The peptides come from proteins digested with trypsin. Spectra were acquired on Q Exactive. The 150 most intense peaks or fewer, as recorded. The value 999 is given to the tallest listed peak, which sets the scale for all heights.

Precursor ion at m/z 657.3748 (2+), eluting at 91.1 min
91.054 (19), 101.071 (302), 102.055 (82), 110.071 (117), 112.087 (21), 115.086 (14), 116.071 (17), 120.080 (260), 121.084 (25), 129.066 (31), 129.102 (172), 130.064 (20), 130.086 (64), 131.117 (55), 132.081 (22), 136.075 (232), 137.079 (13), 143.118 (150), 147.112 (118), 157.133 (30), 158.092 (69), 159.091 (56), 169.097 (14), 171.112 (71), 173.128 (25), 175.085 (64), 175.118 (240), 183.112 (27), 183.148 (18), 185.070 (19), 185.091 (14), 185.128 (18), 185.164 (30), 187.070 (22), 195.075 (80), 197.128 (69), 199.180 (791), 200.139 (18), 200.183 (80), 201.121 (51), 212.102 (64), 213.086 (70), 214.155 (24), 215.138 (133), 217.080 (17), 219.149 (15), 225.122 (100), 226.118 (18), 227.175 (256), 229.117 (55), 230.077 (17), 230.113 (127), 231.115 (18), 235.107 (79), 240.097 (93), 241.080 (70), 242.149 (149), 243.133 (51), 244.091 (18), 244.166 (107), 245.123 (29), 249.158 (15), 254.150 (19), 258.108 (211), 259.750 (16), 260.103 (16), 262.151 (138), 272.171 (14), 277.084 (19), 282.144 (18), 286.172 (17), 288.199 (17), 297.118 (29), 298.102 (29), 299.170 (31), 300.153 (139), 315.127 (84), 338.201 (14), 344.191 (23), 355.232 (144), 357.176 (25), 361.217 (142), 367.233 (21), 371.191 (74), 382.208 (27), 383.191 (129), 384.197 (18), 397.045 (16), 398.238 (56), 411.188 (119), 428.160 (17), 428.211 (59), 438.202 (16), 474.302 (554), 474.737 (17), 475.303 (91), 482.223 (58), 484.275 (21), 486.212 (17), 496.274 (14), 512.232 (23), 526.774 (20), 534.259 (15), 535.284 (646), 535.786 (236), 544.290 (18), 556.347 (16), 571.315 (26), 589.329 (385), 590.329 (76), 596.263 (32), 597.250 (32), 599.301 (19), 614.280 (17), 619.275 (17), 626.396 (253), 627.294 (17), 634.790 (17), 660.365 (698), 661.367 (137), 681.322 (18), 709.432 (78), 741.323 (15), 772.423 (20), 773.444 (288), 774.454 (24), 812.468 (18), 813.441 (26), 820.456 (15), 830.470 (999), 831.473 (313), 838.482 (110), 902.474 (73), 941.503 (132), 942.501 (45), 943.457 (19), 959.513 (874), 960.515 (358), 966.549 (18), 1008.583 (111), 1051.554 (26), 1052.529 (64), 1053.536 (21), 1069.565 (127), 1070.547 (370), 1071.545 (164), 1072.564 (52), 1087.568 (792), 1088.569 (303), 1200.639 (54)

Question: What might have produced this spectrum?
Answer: IIQEGLADIVSR
ID confidence: confident
Also possible: none close

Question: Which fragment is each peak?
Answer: imm(Q) at 101.071; imm(E) at 102.055; imm(R-NH3) at 112.087; internal-GL-CO at 143.118; internal-LA-CO at 157.133; y1-NH3 at 158.092; internal-GL at 171.112; y1 at 175.118; internal-LA at 185.128; internal-EG at 187.070; a2 at 199.180; a2 isotope at 200.183; internal-DI-CO at 201.121; internal-IQ-CO at 214.155; b2 at 227.175; internal-DI at 229.117; internal-QE-CO at 230.113; internal-QE-CO isotope at 231.115; internal-QE-H2O at 240.097; internal-IQ at 242.149; y2-NH3 at 245.123; internal-QE at 258.108; y2 at 262.151; internal-EGL-H2O at 282.144; internal-QEG-H2O at 297.118; internal-EGL at 300.153; internal-QEG at 315.127; y3-NH3 at 344.191; b3 at 355.232; internal-GLAD at 357.176; y3 at 361.217; internal-IQE at 371.191; internal-IQEG at 428.211; y4 at 474.302; y4 isotope at 475.303; b4 at 484.275; y10-H2O 2+ at 535.284; y10-H2O 2+ isotope at 535.786; y10 2+ at 544.290; y5-H2O at 571.315; y5 at 589.329; y5 isotope at 590.329; y6 at 660.365; y6 isotope at 661.367; y7 at 773.444; y7 isotope at 774.454; y8-NH3 at 813.441; y8 at 830.470; y8 isotope at 831.473; y9-H2O at 941.503; y9-H2O isotope at 942.501; y9 at 959.513; y9 isotope at 960.515; y10-H2O at 1069.565; y10-NH3 at 1070.547; y10-NH3 isotope at 1071.545; y10 at 1087.568; y10 isotope at 1088.569

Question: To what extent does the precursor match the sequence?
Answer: The calculated m/z equals 657.3748; accordingly, the error equals 0.0 ppm.